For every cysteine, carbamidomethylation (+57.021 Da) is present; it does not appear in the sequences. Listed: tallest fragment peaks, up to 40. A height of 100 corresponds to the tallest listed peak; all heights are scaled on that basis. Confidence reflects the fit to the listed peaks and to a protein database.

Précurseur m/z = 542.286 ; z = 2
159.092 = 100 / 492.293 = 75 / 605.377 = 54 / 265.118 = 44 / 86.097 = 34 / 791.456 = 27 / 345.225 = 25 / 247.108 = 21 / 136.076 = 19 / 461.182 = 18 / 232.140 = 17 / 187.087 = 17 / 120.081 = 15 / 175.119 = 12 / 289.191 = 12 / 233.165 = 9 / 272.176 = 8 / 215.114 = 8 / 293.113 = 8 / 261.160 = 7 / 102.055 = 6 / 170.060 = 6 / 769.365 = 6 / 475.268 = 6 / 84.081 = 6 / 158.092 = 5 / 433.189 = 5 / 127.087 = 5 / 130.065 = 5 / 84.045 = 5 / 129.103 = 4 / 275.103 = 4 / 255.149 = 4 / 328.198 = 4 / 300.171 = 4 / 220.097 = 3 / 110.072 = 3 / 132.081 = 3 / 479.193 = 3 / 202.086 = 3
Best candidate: EYWLFLGR, probability 0.99
Intensity explained: 83% | Bonds covered: 6 of 7 | From protein: Protein farnesyltransferase/geranylgeranyltransferase type-1 subunit alpha (fnta, A0A8C4GJV0) | Taxon: Dicentrarchus labrax
What each peak is: 84.045 -> E-H2O immonium, 86.097 -> L/I immonium, 102.055 -> a1, 120.081 -> F immonium, 136.076 -> Y immonium, 158.092 -> y1-NH3, 159.092 -> W immonium, 175.119 -> y1, 215.114 -> y2-NH3, 232.140 -> y2, 233.165 -> internal LF-CO, 261.160 -> internal LF, 265.118 -> a2, 272.176 -> internal WL-CO, 275.103 -> b2-H2O, 293.113 -> b2, 300.171 -> internal WL, 328.198 -> y3-NH3, 345.225 -> y3, 461.182 -> b3-H2O, 475.268 -> y4-NH3, 479.193 -> b3, 492.293 -> y4, 605.377 -> y5, 791.456 -> y6

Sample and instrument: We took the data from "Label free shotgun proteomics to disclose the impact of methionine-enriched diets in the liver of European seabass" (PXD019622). The sample is from Dicentrarchus labrax. Sample conditions: material: liver; time: 85 days of feeding. Peptides were generated by digestion with trypsin. The spectra were recorded on Q Exactive.